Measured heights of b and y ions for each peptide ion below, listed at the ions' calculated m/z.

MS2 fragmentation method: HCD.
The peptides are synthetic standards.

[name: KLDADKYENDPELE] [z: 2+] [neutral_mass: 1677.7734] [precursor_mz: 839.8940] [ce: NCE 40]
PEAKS
148.060	92 "y1"
242.186	29 "b2"
261.145	100 "y2"
357.213	42 "b3"
428.250	25 "b4"
482.243	8 "b8(2+)"
487.240	42 "y4"
539.264	25 "b9(2+)"
543.277	87 "b5"
596.778	25 "b10(2+)"
645.304	8 "b11(2+)"
671.372	42 "b6"
709.825	12 "b12(2+)"
834.436	17 "b7"
963.478	21 "b8"
1077.521	12 "b9"
1192.548	25 "b10"

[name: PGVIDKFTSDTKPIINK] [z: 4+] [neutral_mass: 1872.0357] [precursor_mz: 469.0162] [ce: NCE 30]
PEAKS
131.081	1 "y2(2+)"
147.113	11 "y1"
155.081	34 "b2"
254.150	30 "b3"
261.156	24 "y2"
292.692	45 "y5(2+)"
339.198	2 "y9(3+)"
356.739	2 "y6(2+)"
367.234	11 "b4"
374.240	24 "y3"
379.216	4 "b7(2+)"
407.263	20 "y7(2+)"
429.740	3 "b8(2+)"
462.914	3 "b13(3+)"
464.601	2 "y12(3+)"
482.261	20 "b5"
487.324	12 "y4"
500.608	2 "b14(3+)"
508.293	13 "y9(2+)"
530.769	22 "b10(2+)"
540.638	5 "y14(3+)"
558.817	24 "y10(2+)"
573.661	3 "y15(3+)"
581.293	4 "b11(2+)"
584.377	100 "y5"
592.668	12 "y16(3+)"
610.356	9 "b6"
632.351	15 "y11(2+)"
645.340	3 "b12(2+)"
696.398	3 "y12(2+)"
712.472	3 "y6"
750.409	1 "b14(2+)"
753.912	6 "y13(2+)"
757.424	3 "b7"
810.454	3 "y14(2+)"
813.519	2 "y7"
858.472	2 "b8"
928.546	2 "y8"
1015.578	3 "y9"
1060.531	2 "b10"
1116.626	1 "y10"
1161.579	2 "b11"

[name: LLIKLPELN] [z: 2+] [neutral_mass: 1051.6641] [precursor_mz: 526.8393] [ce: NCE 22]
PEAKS
133.061	37 "y1"
227.175	58 "b2"
246.145	11 "y2"
340.259	6 "b3"
404.271	4 "b7(2+)"
413.755	5 "y7(2+)"
460.813	7 "b8(2+)"
468.354	4 "b4"
470.297	4 "y8(2+)"
472.240	14 "y4"
581.438	11 "b5"
585.324	7 "y5"
678.491	1 "b6"
713.419	20 "y6"
807.534	27 "b7"
826.503	100 "y7"
920.618	46 "b8"
939.587	8 "y8"

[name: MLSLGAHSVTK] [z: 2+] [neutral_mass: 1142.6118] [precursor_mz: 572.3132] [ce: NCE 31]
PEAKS
147.113	11 "y1"
245.132	39 "b2"
248.160	10 "y2"
332.164	42 "b3"
347.229	3 "y3"
350.193	5 "y7(2+)"
406.735	9 "y8(2+)"
450.251	31 "y9(2+)"
506.793	17 "y10(2+)"
571.320	16 "y5"
642.357	10 "y6"
699.378	100 "y7"
710.365	3 "b7"
797.397	3 "b8"
812.462	26 "y8"
896.466	3 "b9"
899.495	99 "y9"
997.514	3 "b10"
1012.579	13 "y10"

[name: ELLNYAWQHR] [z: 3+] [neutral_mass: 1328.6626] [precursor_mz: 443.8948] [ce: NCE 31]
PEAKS
175.119	33 "y1"
243.134	10 "b2"
312.178	39 "y2"
313.662	22 "y4(2+)"
430.712	40 "y6(2+)"
440.236	60 "y3"
487.733	31 "y7(2+)"
544.275	12 "y8(2+)"
626.316	100 "y4"
697.353	81 "y5"
860.416	24 "y6"
974.459	7 "y7"

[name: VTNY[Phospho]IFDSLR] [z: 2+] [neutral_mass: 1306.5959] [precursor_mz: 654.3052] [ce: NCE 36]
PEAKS
175.119	28 "y1"
201.123	18 "b2"
288.203	8 "y2"
315.166	4 "b3"
375.235	71 "y3"
490.262	38 "y4"
558.196	14 "b4"
604.771	3 "y9(2+)"
637.330	100 "y5"
750.414	73 "y6"
993.444	45 "y7"
1107.487	50 "y8"
1208.535	14 "y9"

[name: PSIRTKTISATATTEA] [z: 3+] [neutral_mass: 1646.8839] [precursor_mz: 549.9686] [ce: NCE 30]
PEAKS
185.092	35 "b2"
219.098	38 "y2"
320.145	12 "y3"
528.314	19 "b10(2+)"
555.325	12 "b5"
578.838	27 "b11(2+)"
614.356	100 "b12(2+)"
664.880	77 "b13(2+)"
715.404	62 "b14(2+)"
779.925	85 "b15(2+)"
1055.621	12 "b10"

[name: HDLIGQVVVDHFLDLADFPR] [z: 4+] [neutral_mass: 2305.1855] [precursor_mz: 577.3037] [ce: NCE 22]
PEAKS
210.124	2 "y3(2+)"
253.093	1 "b2"
267.637	5 "y4(2+)"
272.172	10 "y2"
303.156	9 "y5(2+)"
332.674	13 "b6(2+)"
359.698	6 "y6(2+)"
366.177	2 "b3"
382.208	18 "b7(2+)"
417.211	2 "y7(2+)"
419.240	22 "y3"
431.743	10 "b8(2+)"
479.261	14 "b4"
481.277	2 "b9(2+)"
491.933	2 "b13(3+)"
515.268	4 "y13(3+)"
530.275	5 "b14(3+)"
534.267	66 "y4"
536.283	9 "b5"
548.291	3 "y14(3+)"
567.970	3 "b15(3+)"
591.649	4 "b16(3+)"
605.304	37 "y5"
607.320	3 "b11(2+)"
615.817	3 "y10(2+)"
664.341	48 "b6"
673.330	7 "y11(2+)"
680.854	6 "b12(2+)"
718.388	6 "y6"
722.865	51 "y12(2+)"
737.396	10 "b13(2+)"
763.410	30 "b7"
772.399	72 "y13(2+)"
794.910	100 "b14(2+)"
821.933	25 "y14(2+)"
833.415	5 "y7"
851.452	44 "b15(2+)"
862.478	3 "b8"
886.970	4 "b16(2+)"
944.484	6 "b17(2+)"
946.499	2 "y8"
1093.568	2 "y9"

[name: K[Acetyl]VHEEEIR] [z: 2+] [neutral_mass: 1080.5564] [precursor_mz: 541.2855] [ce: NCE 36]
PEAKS
175.119	17 "y1"
270.181	6 "b2"
288.203	42 "y2"
397.688	3 "b6(2+)"
406.698	100 "y6(2+)"
407.240	8 "b3"
417.246	8 "y3"
456.233	10 "y7(2+)"
536.283	4 "b4"
546.288	27 "y4"
665.325	6 "b5"
675.331	56 "y5"
794.368	11 "b6"
812.390	81 "y6"
907.452	2 "b7"
911.458	15 "y7"

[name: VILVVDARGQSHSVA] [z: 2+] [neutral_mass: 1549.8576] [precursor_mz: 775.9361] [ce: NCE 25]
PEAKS
213.160	32 "b2"
326.244	42 "b3"
413.214	11 "y4"
425.312	19 "b4"
500.246	10 "y5"
524.381	8 "b5"
563.784	8 "y11(2+)"
613.318	17 "y12(2+)"
638.362	44 "b12(2+)"
669.860	46 "y13(2+)"
681.878	83 "b13(2+)"
726.402	7 "y14(2+)"
731.412	100 "b14(2+)"
912.465	17 "y9"
1027.492	35 "y10"
1051.626	8 "b10"
1126.560	35 "y11"
1138.658	13 "b11"
1225.628	18 "y12"
1338.712	13 "y13"